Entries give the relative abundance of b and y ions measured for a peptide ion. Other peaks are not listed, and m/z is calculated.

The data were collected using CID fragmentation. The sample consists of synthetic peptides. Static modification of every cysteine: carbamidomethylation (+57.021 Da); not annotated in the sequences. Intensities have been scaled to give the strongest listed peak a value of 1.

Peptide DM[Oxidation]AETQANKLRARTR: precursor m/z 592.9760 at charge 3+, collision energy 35
175.119:0.011 [y1]
252.156:0.009 [y4^2]
263.070:0.109 [b2]
276.167:0.006 [y2]
330.207:0.010 [y5^2]
334.107:0.050 [b3]
386.749:0.027 [y6^2]
432.268:0.006 [y3]
450.796:0.043 [y7^2]
463.149:0.031 [b4]
503.219:0.031 [b9^2]
503.305:0.031 [y4]
507.818:0.042 [y8^2]
543.336:0.127 [y9^2]
559.761:0.148 [b10^2]
564.197:0.028 [b5]
607.365:0.143 [y10^2]
637.812:0.013 [b11^2]
657.889:0.633 [y11^2]
659.406:0.084 [y5]
673.330:0.006 [b12^2]
722.411:0.456 [y12^2]
751.381:0.014 [b13^2]
757.929:1.000 [y13^2]
763.293:0.017 [b7]
772.490:0.004 [y6]
801.904:0.036 [b14^2]
831.447:0.002 [y14^2]
877.336:0.001 [b8]
900.585:0.004 [y7]
1005.431:0.001 [b9]
1014.628:0.001 [y8]
1085.665:0.001 [y9]
1118.515:0.001 [b10]
1274.616:0.001 [b11]

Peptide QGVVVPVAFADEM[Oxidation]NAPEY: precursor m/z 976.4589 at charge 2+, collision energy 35
285.156:0.024 [b3]
384.224:0.069 [b4]
408.177:0.510 [y3]
479.214:0.032 [y4]
483.293:0.292 [b5]
580.345:0.031 [b6]
593.257:0.032 [y5]
679.414:0.167 [b7]
740.292:0.056 [y6]
750.451:0.231 [b8]
869.335:0.103 [y7]
897.519:0.483 [b9]
968.556:0.134 [b10]
984.362:0.023 [y8]
1055.399:0.332 [y9]
1083.583:0.035 [b11]
1202.467:0.213 [y10]
1212.626:0.066 [b12]
1273.504:0.229 [y11]
1359.661:0.052 [b13]
1469.625:0.661 [y13]
1473.704:0.056 [b14]
1544.741:1.000 [b15]
1568.694:0.133 [y14]
1667.762:0.010 [y15]

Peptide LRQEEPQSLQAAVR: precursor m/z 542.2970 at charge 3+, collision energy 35
173.116:0.009 [y3^2]
175.119:0.063 [y1]
208.634:0.004 [y4^2]
264.150:0.036 [b4^2]
270.192:0.020 [b2]
272.664:0.039 [y5^2]
274.187:0.121 [y2]
328.672:0.039 [b5^2]
329.206:0.105 [y6^2]
345.224:0.256 [y3]
372.722:0.071 [y7^2]
377.198:0.053 [b6^2]
398.251:0.014 [b3]
416.262:0.478 [y4]
436.751:0.007 [y8^2]
441.227:0.352 [b7^2]
485.277:1.000 [y9^2]
527.294:0.393 [b4]
544.320:0.018 [y5]
549.799:0.018 [y10^2]
605.315:0.299 [b10^2]
614.320:0.004 [y11^2]
640.833:0.264 [b11^2]
656.336:0.725 [b5]
657.404:0.429 [y6]
676.352:0.279 [b12^2]
678.349:0.032 [y12^2]
725.886:0.268 [b13^2]
744.436:0.357 [y7]
753.389:0.012 [b6]
756.400:0.005 [y13^2]
872.495:0.021 [y8]
881.448:0.088 [b7]
968.480:0.057 [b8]
969.548:0.045 [y9]
1081.564:0.026 [b9]
1209.622:0.001 [b10]

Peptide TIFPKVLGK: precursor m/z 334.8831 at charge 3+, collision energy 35
147.113:0.002 [y1]
159.113:0.001 [y3^2]
204.134:0.004 [y2]
208.647:0.010 [y4^2]
215.139:0.113 [b2]
272.694:0.009 [y5^2]
294.181:0.003 [b5^2]
317.218:0.012 [y3]
321.221:0.035 [y6^2]
343.715:0.001 [b6^2]
362.207:0.003 [b3]
394.755:1.000 [y7^2]
400.257:0.001 [b7^2]
416.287:0.006 [y4]
428.768:0.001 [b8^2]
451.297:0.094 [y8^2]
459.260:0.001 [b4]
544.382:0.005 [y5]
587.355:0.002 [b5]
641.434:0.009 [y6]
686.424:0.001 [b6]
788.503:0.001 [y7]

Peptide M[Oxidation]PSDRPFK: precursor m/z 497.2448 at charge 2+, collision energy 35
147.113:0.055 [y1]
245.095:0.323 [b2]
274.171:0.163 [y4^2]
294.181:0.060 [y2]
302.131:0.007 [b5^2]
331.685:0.028 [y5^2]
332.127:0.067 [b3]
375.201:0.420 [y6^2]
391.234:0.330 [y3]
424.192:0.712 [b7^2]
447.154:0.697 [b4]
547.335:1.000 [y4]
603.255:0.314 [b5]
662.362:0.312 [y5]
700.308:0.101 [b6]
749.394:0.708 [y6]
846.447:0.429 [y7]
847.377:0.419 [b7]

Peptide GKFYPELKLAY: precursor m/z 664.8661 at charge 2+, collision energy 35
186.124:0.005 [b2]
253.118:0.048 [y2]
297.158:0.002 [b5^2]
304.194:0.024 [y5^2]
333.192:0.109 [b3]
366.202:0.020 [y3]
417.242:0.027 [y7^2]
418.221:0.001 [b7^2]
482.269:0.014 [b8^2]
494.297:0.102 [y4]
496.255:0.555 [b4]
538.811:0.167 [b9^2]
574.329:0.662 [b10^2]
593.308:0.020 [b5]
607.381:0.108 [y5]
636.355:0.024 [y10^2]
722.351:0.063 [b6]
736.424:0.027 [y6]
833.477:1.000 [y7]
835.435:0.155 [b7]
963.530:0.161 [b8]
996.540:0.289 [y8]
1076.614:0.093 [b9]
1143.609:0.257 [y9]
1147.651:0.041 [b10]

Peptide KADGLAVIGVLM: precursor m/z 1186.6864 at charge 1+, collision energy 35
362.211:0.001 [y3]
372.188:0.002 [b4]
419.232:0.002 [y4]
485.272:0.048 [b5]
532.316:0.012 [y5]
556.309:0.077 [b6]
631.385:0.005 [y6]
655.377:0.255 [b7]
702.422:0.004 [y7]
768.461:0.452 [b8]
815.506:0.003 [y8]
825.483:0.134 [b9]
872.527:0.033 [y9]
924.551:0.985 [b10]
987.554:0.007 [y10]
1037.635:1.000 [b11]
1058.591:0.013 [y11]

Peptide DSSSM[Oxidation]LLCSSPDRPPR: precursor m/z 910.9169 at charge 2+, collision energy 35
272.172:0.023 [y2]
290.098:0.005 [b3]
369.224:0.178 [y3]
377.130:0.007 [b4]
456.238:0.004 [y8^2]
524.166:0.011 [b5]
525.326:0.943 [y4]
536.254:0.025 [y9^2]
637.250:0.028 [b6]
640.353:0.018 [y5]
649.338:0.047 [y11^2]
722.855:0.007 [y12^2]
737.405:0.068 [y6]
750.334:0.080 [b7]
766.371:0.033 [y13^2]
775.335:0.055 [b14^2]
809.887:0.023 [y14^2]
824.437:0.049 [y7]
853.403:1.000 [y15^2]
997.396:0.036 [b9]
1071.500:0.012 [y9]
1084.429:0.030 [b10]
1181.481:0.012 [b11]
1296.508:0.149 [b12]
1297.668:0.044 [y11]
1452.609:0.134 [b13]
1531.736:0.006 [y13]
1549.662:0.006 [b14]
1646.715:0.016 [b15]

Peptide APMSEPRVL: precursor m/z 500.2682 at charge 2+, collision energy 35
169.097:0.060 [b2]
231.170:0.020 [y2]
300.138:0.052 [b3]
307.187:0.003 [y5^2]
350.703:0.010 [y6^2]
385.187:0.021 [b7^2]
387.170:0.070 [b4]
387.271:0.070 [y3]
416.223:0.119 [y7^2]
434.721:0.186 [b8^2]
464.750:1.000 [y8^2]
484.324:0.663 [y4]
516.212:0.152 [b5]
613.265:0.166 [b6]
613.367:0.166 [y5]
700.399:0.473 [y6]
769.366:0.026 [b7]
831.439:0.301 [y7]
868.435:0.014 [b8]
928.492:0.007 [y8]

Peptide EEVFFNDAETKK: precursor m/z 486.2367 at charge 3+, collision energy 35
147.113:0.003 [y1]
188.631:0.002 [y3^2]
253.153:0.001 [y4^2]
259.092:0.005 [b2]
275.208:0.001 [y2]
288.671:0.005 [y5^2]
346.185:0.012 [y6^2]
358.161:0.003 [b3]
376.255:0.002 [y3]
403.206:0.157 [y7^2]
476.740:0.390 [y8^2]
505.229:0.002 [b4]
505.298:0.002 [y4]
550.275:1.000 [y9^2]
576.335:0.004 [y5]
599.809:0.351 [y10^2]
652.298:0.001 [b5]
655.799:0.003 [b11^2]
664.330:0.005 [y11^2]
691.362:0.001 [y6]
766.341:0.001 [b6]
805.405:0.001 [y7]
881.368:0.001 [b7]
952.405:0.001 [b8]
952.473:0.001 [y8]
1081.447:0.001 [b9]
1182.495:0.001 [b10]

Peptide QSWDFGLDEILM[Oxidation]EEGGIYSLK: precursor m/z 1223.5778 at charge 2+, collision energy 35
347.229:0.028 [y3]
402.177:0.020 [b3]
510.292:0.339 [y4]
517.204:0.037 [b4]
623.376:0.072 [y5]
628.316:0.016 [y11^2]
664.273:0.035 [b5]
680.398:0.135 [y6]
721.294:0.012 [b6]
737.419:0.432 [y7]
749.379:0.013 [y13^2]
834.378:0.087 [b7]
863.434:0.035 [y15^2]
866.462:0.342 [y8]
891.945:0.024 [y16^2]
949.405:0.102 [b8]
965.479:0.137 [y17^2]
995.504:0.628 [y9]
1078.448:0.228 [b9]
1116.032:0.214 [y19^2]
1142.540:0.764 [y10]
1159.548:0.126 [y20^2]
1191.532:0.733 [b10]
1255.624:1.000 [y11]
1304.616:0.154 [b11]
1368.708:0.342 [y12]
1451.651:0.112 [b12]
1497.750:0.346 [y13]
1580.694:0.076 [b13]
1612.777:0.533 [y14]
1709.736:0.098 [b14]
1725.862:0.112 [y15]
1766.758:0.044 [b15]
1782.883:0.392 [y16]
1823.779:0.022 [b16]
1929.951:0.199 [y17]
1936.863:0.116 [b17]

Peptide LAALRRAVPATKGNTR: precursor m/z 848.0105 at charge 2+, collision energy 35
256.166:0.017 [b3]
276.167:0.036 [y2]
369.250:0.047 [b4]
390.210:0.004 [y3]
422.735:0.004 [y8^2]
426.282:0.008 [b8^2]
447.231:0.070 [y4]
472.270:0.005 [y9^2]
474.809:0.006 [b9^2]
510.327:0.046 [b10^2]
525.351:0.365 [b5]
560.851:0.024 [b11^2]
575.326:0.082 [y5]
585.839:0.182 [y11^2]
624.899:0.194 [b12^2]
653.409:0.054 [b13^2]
663.889:0.188 [y12^2]
676.374:0.016 [y6]
681.452:0.208 [b6]
710.431:0.235 [b14^2]
720.431:0.051 [y13^2]
747.411:0.178 [y7]
752.489:0.434 [b7]
755.950:0.067 [y14^2]
760.955:1.000 [b15^2]
844.464:0.005 [y8]
851.557:0.024 [b8]
943.532:0.173 [y9]
948.610:0.010 [b9]
1014.569:0.454 [y10]
1019.647:0.039 [b10]
1120.695:0.057 [b11]
1170.670:0.309 [y11]
1248.790:0.096 [b12]
1305.811:0.038 [b13]
1419.854:0.101 [b14]
1439.855:0.004 [y13]
1520.902:0.076 [b15]

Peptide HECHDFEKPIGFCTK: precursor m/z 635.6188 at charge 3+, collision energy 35
248.160:0.011 [y2]
267.109:0.045 [b2]
278.133:0.001 [y4^2]
282.603:0.007 [b4^2]
340.116:0.054 [b5^2]
363.186:0.002 [y6^2]
408.191:0.021 [y3]
411.713:0.155 [y7^2]
413.650:0.064 [b6^2]
427.139:0.012 [b3]
475.760:0.122 [y8^2]
478.172:0.178 [b7^2]
540.281:0.005 [y9^2]
542.219:0.379 [b8^2]
555.260:0.026 [y4]
564.198:0.046 [b4]
590.746:0.057 [b9^2]
612.281:0.193 [y5]
613.816:0.260 [y10^2]
647.288:0.034 [b10^2]
671.329:0.030 [y11^2]
675.798:0.018 [b11^2]
679.225:0.226 [b5]
725.365:0.079 [y6]
739.858:0.072 [y12^2]
749.333:0.050 [b12^2]
819.874:0.370 [y13^2]
822.418:1.000 [y7]
826.294:0.123 [b6]
829.348:0.060 [b13^2]
879.872:0.056 [b14^2]
884.395:0.243 [y14^2]
950.513:0.049 [y8]
955.336:0.450 [b7]
1079.555:0.020 [y9]
1083.431:0.100 [b8]
1180.484:0.001 [b9]
1226.624:0.016 [y10]
1341.651:0.007 [y11]
1350.590:0.001 [b11]
1478.710:0.002 [y12]